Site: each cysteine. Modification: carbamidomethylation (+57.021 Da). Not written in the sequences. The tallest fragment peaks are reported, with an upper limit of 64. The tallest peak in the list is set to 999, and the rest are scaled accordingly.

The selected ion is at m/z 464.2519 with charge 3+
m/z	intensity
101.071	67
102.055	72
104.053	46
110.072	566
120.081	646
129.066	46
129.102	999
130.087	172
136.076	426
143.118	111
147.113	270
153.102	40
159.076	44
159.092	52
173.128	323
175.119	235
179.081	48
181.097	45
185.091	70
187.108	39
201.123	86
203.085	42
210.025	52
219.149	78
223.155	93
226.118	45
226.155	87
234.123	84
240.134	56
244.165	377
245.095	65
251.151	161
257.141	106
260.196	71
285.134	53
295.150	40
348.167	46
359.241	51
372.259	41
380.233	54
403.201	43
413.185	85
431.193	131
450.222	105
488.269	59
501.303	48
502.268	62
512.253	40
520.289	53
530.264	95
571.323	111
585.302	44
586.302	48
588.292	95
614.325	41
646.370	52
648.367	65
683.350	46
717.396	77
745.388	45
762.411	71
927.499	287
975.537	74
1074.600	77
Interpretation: VPM[+15.9949]SVVNFEKPK (confidence 99%)
Molecular formula: C63H103N15O18S | Calculated mass: 1389.7326 Da | Matched intensity: 45% | Cleavages seen: 8 of 11 | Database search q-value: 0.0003 | Order taken from the database: V1-S4
Peak labels:
ion	m/z
Imm-E	102.055
Imm-M	104.053
Imm-F	120.081
y1-18	129.102
y1-17	130.087
y1	147.113
y2-18	226.155
y2	244.165
y4^2+	251.151
y3	372.259
a4	403.201
b4-18	413.185
b4	431.193
y4	501.303
a5	502.268
b5-18	512.253
b5	530.264
y5	648.367
y6-17	745.388
y6	762.411

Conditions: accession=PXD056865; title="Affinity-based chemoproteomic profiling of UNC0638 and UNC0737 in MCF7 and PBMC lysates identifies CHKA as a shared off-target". Organism of origin: Homo sapiens. Sample details: strain: MCF7; material: whole cell lysate; extract: affinity pull-down on immobilised UNC0965 (biotinylated UNC0638). Digestion enzyme: trypsin. Spectrometer: Q Exactive. The software merged each recognised isotope cluster into one peak at charge 1.